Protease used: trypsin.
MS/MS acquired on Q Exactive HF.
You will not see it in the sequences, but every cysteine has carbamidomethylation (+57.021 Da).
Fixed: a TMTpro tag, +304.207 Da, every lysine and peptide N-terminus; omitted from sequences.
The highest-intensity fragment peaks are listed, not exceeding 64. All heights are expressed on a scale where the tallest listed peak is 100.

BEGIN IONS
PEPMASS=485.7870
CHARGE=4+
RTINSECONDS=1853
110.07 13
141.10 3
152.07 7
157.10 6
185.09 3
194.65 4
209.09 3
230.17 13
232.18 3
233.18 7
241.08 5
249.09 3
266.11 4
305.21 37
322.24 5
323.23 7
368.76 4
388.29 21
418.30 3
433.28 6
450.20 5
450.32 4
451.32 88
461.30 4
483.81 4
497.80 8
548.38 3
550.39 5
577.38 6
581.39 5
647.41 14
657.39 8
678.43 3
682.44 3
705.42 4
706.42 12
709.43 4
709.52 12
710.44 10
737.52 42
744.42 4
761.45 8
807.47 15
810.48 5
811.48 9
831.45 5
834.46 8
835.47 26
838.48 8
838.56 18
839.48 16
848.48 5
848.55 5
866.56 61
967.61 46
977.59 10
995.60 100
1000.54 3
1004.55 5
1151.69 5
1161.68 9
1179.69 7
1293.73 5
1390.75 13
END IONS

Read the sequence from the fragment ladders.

The 4+ precursor ion, m/z 485.7870, has neutral mass 1939.119 Da.

y series | from C-terminus | start H2O + H+ (19.018):
y1 451.32: +432.30 = K(+304.21)
y2 550.39: +99.07 = V
y3 647.41: +97.02 = N(-17.03)
y4 761.45: +114.04 = N
y5 848.48: +87.03 = S
The whole peptide (MH+) lies 1091.65 above the last y ion, matching a gap of unknown composition

b series from the N-terminal end, starting value H+ (1.007):
b1 737.52: +736.51 = K(+304.21) with the terminal +304.21
b2 866.56: +129.04 = E
b3 995.60: +129.04 = E
b5 1179.69: +184.09 = maybe P + S; order not shown
b6 1293.73: +114.04 = N
b7 1390.75: +97.02 = N(-17.03)
MH+ less water exceeds the last b ion by 531.37, corresponding to maybe K(+304.21) + V; order not shown

The complement of y 848.48 lies 97.05 from b 995.60: P

Result: KEEPSNN(-nh3)VK, 1939.120 Da (calculated).

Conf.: highly likely
Peak identities:
| m/z | ion |
|---|---|
| 451.32 | y1 |
| 550.39 | y2 |
| 647.41 | y3 |
| 761.45 | y4 |
| 848.48 | y5 |
| 737.52 | b1 |
| 866.56 | b2 |
| 995.60 | b3 |
| 1179.69 | b5 |
| 1293.73 | b6 |
| 1390.75 | b7 |
| 744.42 | y4-NH3 |
| 831.45 | y5-NH3 |
| 848.55 | b2-H2O |
| 977.59 | b3-H2O |
| 1161.68 | b5-H2O |
| 709.52 | a1 |
| 838.56 | a2 |
| 967.61 | a3 |
| 1151.69 | a5 |
| 157.10 | int. PS-CO |
| 185.09 | int. PS |
| 305.21 | tag ion |